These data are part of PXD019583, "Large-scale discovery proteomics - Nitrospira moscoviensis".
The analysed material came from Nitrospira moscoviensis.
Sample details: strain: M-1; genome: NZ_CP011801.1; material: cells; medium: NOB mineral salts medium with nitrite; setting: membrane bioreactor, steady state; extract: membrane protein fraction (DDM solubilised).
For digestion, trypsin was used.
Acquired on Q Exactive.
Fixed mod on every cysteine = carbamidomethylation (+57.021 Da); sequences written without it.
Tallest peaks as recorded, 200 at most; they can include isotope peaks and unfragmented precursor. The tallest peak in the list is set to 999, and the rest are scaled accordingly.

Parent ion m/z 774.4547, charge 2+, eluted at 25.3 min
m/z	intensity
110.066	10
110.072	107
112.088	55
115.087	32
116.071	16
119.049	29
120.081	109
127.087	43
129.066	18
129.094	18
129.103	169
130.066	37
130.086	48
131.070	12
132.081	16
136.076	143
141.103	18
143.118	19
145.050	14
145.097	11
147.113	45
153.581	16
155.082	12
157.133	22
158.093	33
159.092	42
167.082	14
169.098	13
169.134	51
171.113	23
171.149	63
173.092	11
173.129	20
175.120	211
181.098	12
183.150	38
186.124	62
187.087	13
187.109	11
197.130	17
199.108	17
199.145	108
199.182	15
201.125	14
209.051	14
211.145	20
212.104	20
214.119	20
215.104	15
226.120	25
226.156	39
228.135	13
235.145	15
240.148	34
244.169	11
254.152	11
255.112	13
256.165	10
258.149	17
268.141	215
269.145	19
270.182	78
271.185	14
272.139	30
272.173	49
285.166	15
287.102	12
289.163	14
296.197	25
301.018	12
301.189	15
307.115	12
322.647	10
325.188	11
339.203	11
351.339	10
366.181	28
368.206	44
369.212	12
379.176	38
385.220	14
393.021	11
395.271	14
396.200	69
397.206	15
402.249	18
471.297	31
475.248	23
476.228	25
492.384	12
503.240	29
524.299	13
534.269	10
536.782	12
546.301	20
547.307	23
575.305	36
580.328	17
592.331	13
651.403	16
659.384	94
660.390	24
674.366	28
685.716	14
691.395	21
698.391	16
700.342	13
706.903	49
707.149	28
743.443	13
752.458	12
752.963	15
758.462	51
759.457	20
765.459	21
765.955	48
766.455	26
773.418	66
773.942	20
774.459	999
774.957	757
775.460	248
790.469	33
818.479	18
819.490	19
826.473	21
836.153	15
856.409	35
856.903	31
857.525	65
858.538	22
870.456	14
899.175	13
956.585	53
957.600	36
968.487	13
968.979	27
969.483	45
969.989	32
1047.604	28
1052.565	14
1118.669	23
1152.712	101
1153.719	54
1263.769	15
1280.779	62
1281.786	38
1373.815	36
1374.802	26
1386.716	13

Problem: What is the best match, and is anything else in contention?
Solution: {"[Gln->pyro-Glu]-QRQPVVVVGTVLNR": "very strong"}

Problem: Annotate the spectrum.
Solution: y1 +R = 175.120; y2 +N = 289.163; y3 +L = 402.249; y6 +GTV = 659.384; y7 +V = 758.462; y8 +V = 857.525; y9 +V = 956.585; y11 +PV = 1152.712; y12 +Q = 1280.779; b2 +[Gln->pyro-Glu]-QR = 268.141; b3 +Q = 396.200; b5 +PV = 592.331; b6 +V = 691.395; b7 +V = 790.469; b10 +VGT = 1047.604; b10 2+ = 524.299; b13 +VLN = 1373.815; y1-NH3 = 158.093; y2-NH3 = 272.139; y3-NH3 = 385.220; y12-NH3 = 1263.769; b3-NH3 = 379.176; b4-H2O = 475.248; b4-NH3 = 476.228; b5-NH3 = 575.305; b6-NH3 = 674.366; a2 = 240.148; a3 = 368.206; p-H2O 2+ = 765.459; p-NH3 2+ = 765.955; p 2+ = 774.459; int VVG = 256.165; int PVV = 296.197; int QPV = 325.188; imm R-NH3 = 112.088; b2 isotope = 269.145; a3 isotope = 369.212; b3 isotope = 397.206; y6 isotope = 660.390; p-NH3 2+ isotope = 766.455; p 2+ isotope = 774.957; p 2+ 2nd isotope = 775.460; y11 isotope = 1153.719; y12 isotope = 1281.786

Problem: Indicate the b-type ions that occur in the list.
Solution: b2, b3, b5, b6, b7, b10 and b13.

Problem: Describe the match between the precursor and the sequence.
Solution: The mass error is +0.3 ppm, as the calculated m/z is 774.4545.